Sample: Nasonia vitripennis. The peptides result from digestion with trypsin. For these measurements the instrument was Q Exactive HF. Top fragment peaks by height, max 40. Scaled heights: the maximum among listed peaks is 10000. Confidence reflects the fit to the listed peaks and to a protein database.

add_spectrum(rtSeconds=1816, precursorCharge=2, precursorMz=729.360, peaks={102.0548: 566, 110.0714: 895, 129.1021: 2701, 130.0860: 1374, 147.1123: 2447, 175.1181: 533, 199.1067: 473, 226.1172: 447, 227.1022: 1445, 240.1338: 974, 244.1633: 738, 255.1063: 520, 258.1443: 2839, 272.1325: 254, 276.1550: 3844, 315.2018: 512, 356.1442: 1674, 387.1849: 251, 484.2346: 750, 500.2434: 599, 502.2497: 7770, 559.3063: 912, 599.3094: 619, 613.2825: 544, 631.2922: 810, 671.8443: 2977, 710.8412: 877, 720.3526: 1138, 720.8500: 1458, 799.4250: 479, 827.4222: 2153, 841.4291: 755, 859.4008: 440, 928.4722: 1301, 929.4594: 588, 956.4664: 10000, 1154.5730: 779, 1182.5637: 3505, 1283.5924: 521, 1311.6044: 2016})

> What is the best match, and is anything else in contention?
DRVEVEVEPEEK, probability 99%

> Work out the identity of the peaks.
102.0548 Imm-E
129.1021 y1-18
130.0860 y1-17
147.1123 y1
199.1067 internal-EP-28
227.1022 internal-EP
255.1063 b2-17
258.1443 y2-18
272.1325 b2
276.1550 y2
356.1442 internal-EPE
387.1849 y3-18
484.2346 y4-18
500.2434 b4
502.2497 y4
599.3094 b5
613.2825 y5-18
631.2922 y5
671.8443 y11^2+
720.3526 prec-18^2+
720.8500 prec-17^2+
799.4250 a7
827.4222 b7
859.4008 y7
928.4722 a8
956.4664 b8
1154.5730 a10
1182.5637 b10
1311.6044 b11

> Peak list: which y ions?
y1, y2, y4, y5, y7 and y11.